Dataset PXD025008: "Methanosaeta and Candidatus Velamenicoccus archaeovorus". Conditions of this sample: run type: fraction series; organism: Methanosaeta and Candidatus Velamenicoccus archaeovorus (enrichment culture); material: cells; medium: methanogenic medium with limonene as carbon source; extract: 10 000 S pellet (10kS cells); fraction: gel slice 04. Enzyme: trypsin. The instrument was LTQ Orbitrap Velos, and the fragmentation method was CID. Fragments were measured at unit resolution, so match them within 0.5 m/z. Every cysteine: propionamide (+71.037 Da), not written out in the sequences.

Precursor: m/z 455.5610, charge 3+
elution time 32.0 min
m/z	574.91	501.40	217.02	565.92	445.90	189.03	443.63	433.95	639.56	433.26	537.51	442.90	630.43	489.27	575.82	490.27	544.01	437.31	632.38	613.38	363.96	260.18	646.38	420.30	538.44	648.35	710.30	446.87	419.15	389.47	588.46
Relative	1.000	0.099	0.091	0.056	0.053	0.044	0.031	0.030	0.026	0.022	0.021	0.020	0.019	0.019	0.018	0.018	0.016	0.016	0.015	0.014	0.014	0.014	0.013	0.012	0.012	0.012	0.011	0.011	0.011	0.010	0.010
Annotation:
m/z 501.40: y9++
m/z 574.91: y10++ +F
m/z 639.56: y11++ +E
m/z 217.02: b2 +SE
m/z 565.92: y10-H2O++
m/z 189.03: a2
Suggested sequence: SEFTSTVSHELK (prob. 0.99)
Modified residues: none | Formula: C59H93N15O22 | Monoisotopic mass: 1363.6620 Da | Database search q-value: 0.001 | Order not shown by the fragments: T4-K12